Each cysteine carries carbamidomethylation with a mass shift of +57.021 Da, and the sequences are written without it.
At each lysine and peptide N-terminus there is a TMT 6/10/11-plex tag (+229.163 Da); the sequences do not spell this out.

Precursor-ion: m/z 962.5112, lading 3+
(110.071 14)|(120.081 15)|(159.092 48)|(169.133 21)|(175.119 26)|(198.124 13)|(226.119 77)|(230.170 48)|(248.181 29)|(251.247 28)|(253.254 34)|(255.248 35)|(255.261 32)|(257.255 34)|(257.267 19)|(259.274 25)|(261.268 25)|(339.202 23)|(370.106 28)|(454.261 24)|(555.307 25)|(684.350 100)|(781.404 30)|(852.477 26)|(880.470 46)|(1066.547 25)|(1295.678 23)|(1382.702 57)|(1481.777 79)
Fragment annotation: y1 175.119; y11 1295.678; y12 1382.702; y13 1481.777; b2 454.261; b3 555.307; b4 684.350; b5 781.404; b6 880.470; b7 1066.547; a6 852.477; int PQ-CO 198.124; int PQ 226.119; int PQI 339.202; H immonium 110.071; W immonium 159.092; cleaved tag 230.170
Peptide: SHTEPVWPQIVSSTGNQMYIILR
How sure: good
Lower-ranked matches: n/a
PTMs: only the fixed ones; Theoretical neutral mass: 2884.5108 Da; Intensity explained: 68%; Cleavages seen: 10 of 22; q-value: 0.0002; Protein: CSMD (MGAL_10B076815, A0A8B6GEX6)

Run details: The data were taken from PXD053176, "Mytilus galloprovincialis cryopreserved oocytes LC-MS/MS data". Sample species: Mytilus galloprovincialis. The study tests how two cryoprotectants, dimethyl sulfoxide and ethylene glycol, affect Mediterranean mussel oocytes, either alone with flash freezing or followed by monitored slow freezing, against seawater controls. Oocytes from four females were split into five treatments. The 20 samples were TMT-labelled and pooled, so each run holds a mix of conditions. The protease here was trypsin. Instrument used: LTQ Orbitrap Elite.